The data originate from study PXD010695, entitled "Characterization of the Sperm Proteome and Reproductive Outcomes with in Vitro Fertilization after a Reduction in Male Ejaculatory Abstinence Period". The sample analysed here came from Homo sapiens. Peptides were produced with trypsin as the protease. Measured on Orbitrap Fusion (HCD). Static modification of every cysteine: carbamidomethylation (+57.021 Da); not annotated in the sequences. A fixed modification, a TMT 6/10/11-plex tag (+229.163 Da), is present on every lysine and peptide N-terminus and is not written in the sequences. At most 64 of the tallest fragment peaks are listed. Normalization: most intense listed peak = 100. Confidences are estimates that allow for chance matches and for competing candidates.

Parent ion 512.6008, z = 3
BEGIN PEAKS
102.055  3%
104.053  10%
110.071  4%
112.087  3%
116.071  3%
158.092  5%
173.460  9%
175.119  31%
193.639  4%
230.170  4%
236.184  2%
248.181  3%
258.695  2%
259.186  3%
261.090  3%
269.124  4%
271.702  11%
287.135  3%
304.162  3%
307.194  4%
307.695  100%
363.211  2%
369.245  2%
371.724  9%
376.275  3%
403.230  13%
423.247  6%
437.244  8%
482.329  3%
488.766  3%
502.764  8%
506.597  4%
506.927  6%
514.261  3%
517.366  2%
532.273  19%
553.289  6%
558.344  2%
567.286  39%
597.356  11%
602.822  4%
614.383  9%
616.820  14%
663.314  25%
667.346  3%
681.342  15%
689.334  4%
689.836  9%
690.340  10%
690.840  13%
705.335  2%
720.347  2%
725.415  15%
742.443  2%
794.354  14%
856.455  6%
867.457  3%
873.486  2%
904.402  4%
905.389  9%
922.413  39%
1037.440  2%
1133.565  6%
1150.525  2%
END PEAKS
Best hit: RLDQMMEVER
Conf.: 99%
Mods: only the fixed ones
Monoisotopic mass: 1534.7799 Da
Explained intensity: 79%
Protein's organism: Homo sapiens
Fragment matches: 102.055 imm. E; 104.053 imm. M; 112.087 imm. R-NH3; 158.092 y1-NH3; 175.119 y1; 193.639 b1++; 230.170 tag ion; 261.090 internal ME; 287.135 y2-NH3; 304.162 y2; 307.695 b3++; 363.211 b4-NH3++; 371.724 b4++; 403.230 y3; 437.244 b5++; 482.329 b2-NH3; 502.764 b6++; 506.597 parent-H2O+++; 506.927 parent-NH3+++; 514.261 y4-H2O; 532.273 y4; 567.286 b7++; 597.356 b3-NH3; 614.383 b3; 616.820 b8++; 663.314 y5; 681.342 b9++; 725.415 b4-NH3; 742.443 b4; 794.354 y6; 856.455 b5-NH3; 873.486 b5; 904.402 y7-H2O; 905.389 y7-NH3; 922.413 y7; 1037.440 y8; 1133.565 b7; 1150.525 y9